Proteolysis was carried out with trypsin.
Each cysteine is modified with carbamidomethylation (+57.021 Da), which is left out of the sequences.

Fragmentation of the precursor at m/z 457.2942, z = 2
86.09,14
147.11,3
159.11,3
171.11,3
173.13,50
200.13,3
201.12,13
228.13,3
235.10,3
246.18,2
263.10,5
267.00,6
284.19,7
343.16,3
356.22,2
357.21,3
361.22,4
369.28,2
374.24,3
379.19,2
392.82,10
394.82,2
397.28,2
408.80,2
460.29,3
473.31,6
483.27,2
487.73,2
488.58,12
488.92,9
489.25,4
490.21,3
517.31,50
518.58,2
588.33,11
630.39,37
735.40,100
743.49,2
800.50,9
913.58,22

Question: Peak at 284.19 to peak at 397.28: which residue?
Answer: The spacing comes out at 113.09. That corresponds to leucine or isoleucine (L/I), residue mass 113.08.

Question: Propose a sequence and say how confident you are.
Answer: LGIIGVSVR 99%

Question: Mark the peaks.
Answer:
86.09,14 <?>
147.11,3 <?>
159.11,3 <?>
171.11,3 <b2>
173.13,50 <?>
200.13,3 <?>
201.12,13 <?>
228.13,3 <?>
235.10,3 <?>
246.18,2 <?>
263.10,5 <?>
267.00,6 <?>
284.19,7 <b3>
343.16,3 <?>
356.22,2 <?>
357.21,3 <IGVS internal>
361.22,4 <y3>
369.28,2 <a4>
374.24,3 <?>
379.19,2 <?>
392.82,10 <?>
394.82,2 <?>
397.28,2 <b4>
408.80,2 <?>
460.29,3 <y4>
473.31,6 <?>
483.27,2 <?>
487.73,2 <?>
488.58,12 <?>
488.92,9 <?>
489.25,4 <?>
490.21,3 <?>
517.31,50 <y5>
518.58,2 <?>
588.33,11 <?>
630.39,37 <y6>
735.40,100 <?>
743.49,2 <?>
800.50,9 <y8>
913.58,22 <prec>

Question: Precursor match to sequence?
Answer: A theoretical m/z of 457.2951 puts the error at -2.0 ppm.

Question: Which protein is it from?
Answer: Small ribosomal subunit protein uS3 (rps3, A0A1N5VYF9), residues 172 to 180.